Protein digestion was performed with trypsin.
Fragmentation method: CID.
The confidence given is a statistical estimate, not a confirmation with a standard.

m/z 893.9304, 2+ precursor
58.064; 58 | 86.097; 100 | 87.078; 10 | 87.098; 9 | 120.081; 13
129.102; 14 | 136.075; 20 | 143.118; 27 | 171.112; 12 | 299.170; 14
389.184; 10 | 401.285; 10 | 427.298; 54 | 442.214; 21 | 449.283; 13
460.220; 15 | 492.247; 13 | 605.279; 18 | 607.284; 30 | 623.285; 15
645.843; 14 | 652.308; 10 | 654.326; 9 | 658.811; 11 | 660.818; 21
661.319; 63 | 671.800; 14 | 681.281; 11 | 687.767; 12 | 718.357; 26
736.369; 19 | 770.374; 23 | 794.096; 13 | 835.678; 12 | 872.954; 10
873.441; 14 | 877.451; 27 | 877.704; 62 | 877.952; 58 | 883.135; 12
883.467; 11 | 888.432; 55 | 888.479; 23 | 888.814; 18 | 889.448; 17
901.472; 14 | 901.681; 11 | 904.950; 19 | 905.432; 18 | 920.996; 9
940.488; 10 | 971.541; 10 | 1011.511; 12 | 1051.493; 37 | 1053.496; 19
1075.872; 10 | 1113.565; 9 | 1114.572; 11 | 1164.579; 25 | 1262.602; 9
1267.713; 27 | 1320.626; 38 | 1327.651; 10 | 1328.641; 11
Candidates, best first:
1. SIGMAYIYPCPVDVMK	0.90
Elemental formula: C81H127N17O22S3 | Monoisotopic mass: 1785.8504 Da | Matched intensity: 30% | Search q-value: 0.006 | Neutral mass: 1785.846 Da | Residues the ladder does not order: S1-M4, P9-V12, D13-K16
Labelled peaks: 86.097 [imm L/I], 87.098 [imm L/I M+1], 129.102 [y1-18], 136.075 [imm Y], 389.184 [b4], 442.214 [b5-18], 460.220 [b5], 492.247 [y4], 605.279 [b6-18], 623.285 [b6], 718.357 [b7-18], 736.369 [b7], 888.432 [y8], 1051.493 [y9], 1164.579 [y10], 1327.651 [y11]